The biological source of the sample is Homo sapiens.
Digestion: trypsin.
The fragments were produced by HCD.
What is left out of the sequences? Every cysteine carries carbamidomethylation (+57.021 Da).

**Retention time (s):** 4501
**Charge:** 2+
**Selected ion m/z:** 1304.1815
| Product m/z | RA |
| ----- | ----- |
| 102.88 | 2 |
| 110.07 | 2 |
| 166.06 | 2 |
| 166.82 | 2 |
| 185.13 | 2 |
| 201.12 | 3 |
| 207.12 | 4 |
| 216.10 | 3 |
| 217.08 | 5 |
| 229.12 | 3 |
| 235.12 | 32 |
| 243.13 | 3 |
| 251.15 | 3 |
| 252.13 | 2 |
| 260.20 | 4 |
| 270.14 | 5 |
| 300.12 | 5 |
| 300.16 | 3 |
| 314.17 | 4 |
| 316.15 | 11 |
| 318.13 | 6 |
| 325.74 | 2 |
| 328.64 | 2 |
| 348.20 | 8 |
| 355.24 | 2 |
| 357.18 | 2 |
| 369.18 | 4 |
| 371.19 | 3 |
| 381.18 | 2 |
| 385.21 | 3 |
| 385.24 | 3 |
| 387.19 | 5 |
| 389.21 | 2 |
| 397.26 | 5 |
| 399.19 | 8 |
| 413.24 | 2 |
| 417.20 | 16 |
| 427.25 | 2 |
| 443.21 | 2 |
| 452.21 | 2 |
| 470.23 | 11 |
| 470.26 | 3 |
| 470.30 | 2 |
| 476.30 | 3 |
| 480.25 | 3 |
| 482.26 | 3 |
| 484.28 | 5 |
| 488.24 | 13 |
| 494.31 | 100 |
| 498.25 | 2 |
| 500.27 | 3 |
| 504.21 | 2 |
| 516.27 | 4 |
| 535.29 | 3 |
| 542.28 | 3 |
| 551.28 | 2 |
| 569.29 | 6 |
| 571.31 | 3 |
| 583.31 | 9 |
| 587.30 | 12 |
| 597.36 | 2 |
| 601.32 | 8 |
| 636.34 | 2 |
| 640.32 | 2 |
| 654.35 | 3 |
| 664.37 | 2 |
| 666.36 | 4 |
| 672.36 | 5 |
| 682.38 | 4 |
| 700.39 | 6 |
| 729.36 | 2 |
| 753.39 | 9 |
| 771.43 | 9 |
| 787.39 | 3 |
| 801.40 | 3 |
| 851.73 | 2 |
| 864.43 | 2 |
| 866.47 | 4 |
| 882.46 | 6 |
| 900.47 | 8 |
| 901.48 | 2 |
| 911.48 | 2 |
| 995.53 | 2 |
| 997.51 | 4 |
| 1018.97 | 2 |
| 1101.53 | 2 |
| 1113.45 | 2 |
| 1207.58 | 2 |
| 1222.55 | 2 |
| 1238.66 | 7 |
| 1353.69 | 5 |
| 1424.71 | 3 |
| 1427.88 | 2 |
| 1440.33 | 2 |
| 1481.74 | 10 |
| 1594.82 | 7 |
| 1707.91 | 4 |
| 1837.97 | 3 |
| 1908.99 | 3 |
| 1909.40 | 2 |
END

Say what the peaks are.
260.20 is y2, 397.26 is y3, 494.31 is y4, 666.36 is y6, 753.39 is y7, 866.47 is y8, 997.51 is y9, 1238.66 is y11, 1353.69 is y12, 1481.74 is y14, 1594.82 is y15, 1707.91 is y16, 201.12 is b2, 417.20 is b4, 516.27 is b5, 587.30 is b6, 700.39 is b7, 771.43 is b8, 900.47 is b9, 476.30 is y4-H2O, 270.14 is b3-H2O, 399.19 is b4-H2O, 569.29 is b6-H2O, 682.38 is b7-H2O, 882.46 is b9-H2O, 1837.97 is b18-NH3, 389.21 is a4, 185.13 is internal AL, 207.12 is internal PH-CO, 217.08 is internal SE, 229.12 is internal EV, 235.12 is internal PH, 243.13 is internal EI, 251.15 is internal HL, 300.12 is internal TSE-H2O, 300.16 is internal EVA, 314.17 is internal LAE, 316.15 is internal SEV, 318.13 is internal TSE, 348.20 is internal PHL, 355.24 is internal VALA, 357.18 is internal DLQ, 385.21 is internal ALAE, 387.19 is internal SEVA, 413.24 is internal EVAL, 427.25 is internal LAEI, 110.07 is imm H

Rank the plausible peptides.
- VTSEVALAEILGADLQMLSGDPHLK (99%)

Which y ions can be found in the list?
y2, y3, y4, y6, y7, y8, y9, y11, y12, y14, y15 and y16.

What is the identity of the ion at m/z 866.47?
Ion y8 is the peak at m/z 866.47: the last 8 residues (LSGDPHLK), charge 1+.

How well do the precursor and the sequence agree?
-5.4 ppm, based on a calculated m/z of 1304.1886.